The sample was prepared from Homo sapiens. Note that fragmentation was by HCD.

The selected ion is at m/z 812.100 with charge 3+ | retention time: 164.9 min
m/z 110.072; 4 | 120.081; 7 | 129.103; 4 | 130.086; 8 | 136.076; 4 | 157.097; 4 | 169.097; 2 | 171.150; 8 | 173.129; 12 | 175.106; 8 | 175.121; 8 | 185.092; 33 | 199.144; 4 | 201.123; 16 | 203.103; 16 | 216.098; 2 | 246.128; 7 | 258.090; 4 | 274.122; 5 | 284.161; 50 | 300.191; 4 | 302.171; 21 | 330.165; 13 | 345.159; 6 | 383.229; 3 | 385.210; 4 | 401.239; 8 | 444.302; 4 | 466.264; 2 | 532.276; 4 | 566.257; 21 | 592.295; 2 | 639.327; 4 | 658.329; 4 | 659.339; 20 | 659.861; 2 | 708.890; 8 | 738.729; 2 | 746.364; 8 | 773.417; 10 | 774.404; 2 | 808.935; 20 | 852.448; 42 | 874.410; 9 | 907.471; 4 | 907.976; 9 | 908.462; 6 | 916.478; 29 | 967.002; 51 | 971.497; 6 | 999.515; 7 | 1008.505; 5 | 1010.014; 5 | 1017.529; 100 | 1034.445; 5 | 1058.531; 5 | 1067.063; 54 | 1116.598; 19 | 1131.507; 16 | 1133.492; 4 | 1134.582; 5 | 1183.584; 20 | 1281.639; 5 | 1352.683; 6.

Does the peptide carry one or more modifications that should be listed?
None to report.

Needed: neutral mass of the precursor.
In daltons, 2433.278, from (m/z − 1.00728) × 3.

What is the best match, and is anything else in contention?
{"TTVVTTQSAEVGAAETTLTELRR": "very high, 99%"}

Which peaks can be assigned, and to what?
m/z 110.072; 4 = none | 120.081; 7 = none | 129.103; 4 = int VG-CO | 130.086; 8 = none | 136.076; 4 = none | 157.097; 4 = int VG | 169.097; 2 = none | 171.150; 8 = int VV-CO | 173.129; 12 = int TV-CO | 175.106; 8 = a(2)+ | 175.121; 8 = y(1)+ | 185.092; 33 = b(2)-H2O+ | 199.144; 4 = int VV | 201.123; 16 = int TV | 203.103; 16 = b(2)+ | 216.098; 2 = int QS | 246.128; 7 = none | 258.090; 4 = none | 274.122; 5 = none | 284.161; 50 = b(3)-H2O+ | 300.191; 4 = int TVV | 302.171; 21 = b(3)+ | 330.165; 13 = none | 345.159; 6 = none | 383.229; 3 = b(4)-H2O+ | 385.210; 4 = none | 401.239; 8 = b(4)+ | 444.302; 4 = y(3)+ | 466.264; 2 = none | 532.276; 4 = none | 566.257; 21 = none | 592.295; 2 = none | 639.327; 4 = none | 658.329; 4 = none | 659.339; 20 = none | 659.861; 2 = none | 708.890; 8 = y(13)++ | 738.729; 2 = none | 746.364; 8 = none | 773.417; 10 = y(14)++ | 774.404; 2 = none | 808.935; 20 = y(15)++ | 852.448; 42 = y(16)++ | 874.410; 9 = none | 907.471; 4 = y(17)-H2O++ | 907.976; 9 = y(17)-NH3++ | 908.462; 6 = none | 916.478; 29 = y(17)++ | 967.002; 51 = y(18)++ | 971.497; 6 = none | 999.515; 7 = none | 1008.505; 5 = none | 1010.014; 5 = none | 1017.529; 100 = y(19)++ | 1034.445; 5 = none | 1058.531; 5 = none | 1067.063; 54 = y(20)++ | 1116.598; 19 = y(21)++ | 1131.507; 16 = none | 1133.492; 4 = none | 1134.582; 5 = none | 1183.584; 20 = none | 1281.639; 5 = none | 1352.683; 6 = none.

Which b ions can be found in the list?
b2, b3 and b4.

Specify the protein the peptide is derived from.
Keratin, type I cytoskeletal 18 (KRT18, P05783), residues 279 to 301.

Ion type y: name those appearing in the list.
y1, y3, y13, y14, y15, y16, y17, y18, y19, y20 and y21.